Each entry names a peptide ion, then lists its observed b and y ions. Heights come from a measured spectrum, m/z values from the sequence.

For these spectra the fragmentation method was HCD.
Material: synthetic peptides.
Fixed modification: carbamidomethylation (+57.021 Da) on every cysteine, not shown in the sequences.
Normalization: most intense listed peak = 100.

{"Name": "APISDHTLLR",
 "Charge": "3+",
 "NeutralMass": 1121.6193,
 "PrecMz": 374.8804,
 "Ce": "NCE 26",
 "peak_list": [[169.097,17,"b_2"],[175.119,28,"y_1"],[251.671,3,"y_4^2"],[288.203,12,"y_2"],[311.153,3,"b_6^2"],[320.200,28,"y_5^2"],[369.213,9,"b_4"],[377.714,25,"y_6^2"],[401.287,18,"y_3"],[421.230,100,"y_7^2"],[477.772,46,"y_8^2"],[502.335,58,"y_4"],[526.298,13,"y_9^2"],[639.394,26,"y_5"],[754.421,19,"y_6"],[841.453,45,"y_7"],[954.537,4,"y_8"]]}

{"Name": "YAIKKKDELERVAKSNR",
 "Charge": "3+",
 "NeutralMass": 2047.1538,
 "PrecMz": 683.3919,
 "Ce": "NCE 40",
 "peak_list": [[175.119,43,"y_1"],[235.108,83,"b_2"],[289.162,6,"y_2"],[348.192,3,"b_3"],[376.194,12,"y_3"],[415.751,19,"y_7^2"],[480.273,3,"y_8^2"],[504.289,9,"y_4"],[536.815,22,"y_9^2"],[575.326,20,"y_5"],[601.336,78,"y_10^2"],[658.849,38,"y_11^2"],[674.394,22,"y_6"],[722.897,92,"y_12^2"],[772.943,1,"b_13^2"],[786.944,100,"y_13^2"],[830.495,5,"y_7"],[850.992,60,"y_14^2"],[907.534,14,"y_15^2"],[943.053,5,"y_16^2"]]}

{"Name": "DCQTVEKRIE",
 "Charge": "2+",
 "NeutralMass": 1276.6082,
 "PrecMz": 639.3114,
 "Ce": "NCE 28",
 "peak_list": [[148.060,47,"y_1"],[261.145,11,"y_2"],[276.065,34,"b_2"],[404.123,11,"b_3"],[417.246,29,"y_3"],[501.783,21,"y_8^2"],[505.171,16,"b_4"],[509.243,32,"b_8^2"],[545.341,39,"y_4"],[565.785,45,"b_9^2"],[581.798,100,"y_9^2"],[674.383,53,"y_5"],[773.452,37,"y_6"],[861.377,8,"b_7"],[874.499,71,"y_7"],[1002.558,26,"y_8"],[1130.562,8,"b_9"]]}

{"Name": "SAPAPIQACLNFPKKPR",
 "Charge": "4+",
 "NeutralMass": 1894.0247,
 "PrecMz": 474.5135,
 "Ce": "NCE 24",
 "peak_list": [[159.076,23,"b_2"],[175.119,1,"y_1"],[256.129,2,"b_3"],[327.166,8,"b_4"],[386.745,2,"y_6^2"],[387.218,7,"y_9^3"],[400.267,1,"y_3"],[410.897,7,"y_10^3"],[424.219,16,"b_5"],[443.767,6,"y_7^2"],[453.584,4,"y_11^3"],[500.309,20,"y_8^2"],[523.629,45,"y_13^3"],[537.303,7,"b_6"],[547.308,5,"y_14^3"],[574.312,4,"b_16^3"],[579.659,82,"y_15^3"],[580.324,80,"y_9^2"],[603.338,1,"y_16^3"],[615.842,100,"y_10^2"],[625.414,3,"y_5"],[665.362,2,"b_7"],[679.872,27,"y_11^2"],[736.399,3,"b_8"],[784.940,21,"y_13^2"],[820.459,1,"y_14^2"],[886.526,1,"y_7"]]}